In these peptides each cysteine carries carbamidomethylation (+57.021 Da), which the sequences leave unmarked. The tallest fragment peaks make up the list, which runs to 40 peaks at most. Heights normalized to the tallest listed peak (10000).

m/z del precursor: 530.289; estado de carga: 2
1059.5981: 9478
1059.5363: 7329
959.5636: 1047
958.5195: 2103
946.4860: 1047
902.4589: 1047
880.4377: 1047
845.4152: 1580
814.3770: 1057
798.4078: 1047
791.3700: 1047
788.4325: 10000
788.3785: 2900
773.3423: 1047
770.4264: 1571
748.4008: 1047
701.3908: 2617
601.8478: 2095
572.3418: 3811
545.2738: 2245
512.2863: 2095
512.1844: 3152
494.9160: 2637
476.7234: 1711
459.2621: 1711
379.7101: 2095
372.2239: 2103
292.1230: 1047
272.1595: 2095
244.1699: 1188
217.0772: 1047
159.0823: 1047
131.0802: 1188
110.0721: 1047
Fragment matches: y2 at 244.1699, y3 at 372.2239, y4 at 459.2621, y5 at 572.3418, y6 at 701.3908, y9 at 958.5195, b3 at 272.1595, b8-H2O at 798.4078, a2 at 131.0802
ID: TGISEISQPK
Reliability: 99%
Molecular formula: C45H78N12O17; Calculated mass: 1058.5608 Da; Explained intensity: 23%; Bond coverage: 7 of 9; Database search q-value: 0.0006; From protein: Ubiquitin carboxyl-terminal hydrolase 7 (D915_009453, A0A4E0R9L4); Location: 783-792; Taxon: Fasciola hepatica; Precursor neutral mass: 1058.563 Da

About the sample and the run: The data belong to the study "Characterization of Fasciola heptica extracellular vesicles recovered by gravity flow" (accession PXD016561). Sampled organism(s): Fasciola hepatica. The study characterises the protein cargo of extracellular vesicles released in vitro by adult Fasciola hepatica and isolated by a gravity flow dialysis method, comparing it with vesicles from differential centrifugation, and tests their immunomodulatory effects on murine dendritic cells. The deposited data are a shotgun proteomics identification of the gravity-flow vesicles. The sample: material: extracellular vesicles from excretory-secretory products; time: adult stage, 5 h culture; extract: gravity flow dialysis isolation. Cleaved with trypsin.